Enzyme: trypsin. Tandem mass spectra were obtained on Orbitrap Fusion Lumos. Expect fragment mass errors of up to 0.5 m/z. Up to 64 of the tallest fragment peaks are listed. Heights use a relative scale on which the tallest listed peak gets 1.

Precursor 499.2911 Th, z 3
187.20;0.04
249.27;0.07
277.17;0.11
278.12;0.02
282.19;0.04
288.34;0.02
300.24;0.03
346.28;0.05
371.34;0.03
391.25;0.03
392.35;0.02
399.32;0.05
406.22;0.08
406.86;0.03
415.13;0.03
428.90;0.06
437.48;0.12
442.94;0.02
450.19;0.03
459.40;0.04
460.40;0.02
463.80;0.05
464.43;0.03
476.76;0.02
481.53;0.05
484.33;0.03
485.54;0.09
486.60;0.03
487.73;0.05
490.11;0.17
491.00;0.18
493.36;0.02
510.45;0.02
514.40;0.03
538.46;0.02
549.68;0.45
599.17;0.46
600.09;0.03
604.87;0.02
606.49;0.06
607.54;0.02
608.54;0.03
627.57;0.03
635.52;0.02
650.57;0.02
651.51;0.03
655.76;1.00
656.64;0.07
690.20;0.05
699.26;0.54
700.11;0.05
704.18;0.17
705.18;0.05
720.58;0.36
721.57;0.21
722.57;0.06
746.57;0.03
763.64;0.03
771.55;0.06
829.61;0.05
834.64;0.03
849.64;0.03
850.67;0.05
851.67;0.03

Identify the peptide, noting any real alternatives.
#1 VSLVQIPGREELR, 99%

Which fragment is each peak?
187.20: b2, 288.34: y2, 300.24: b3, 437.48: y11+++, 485.54: y8++, 549.68: y9++, 599.17: y10++, 655.76: y11++, 699.26: y12++

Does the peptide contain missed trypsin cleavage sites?
n = 1; after R9.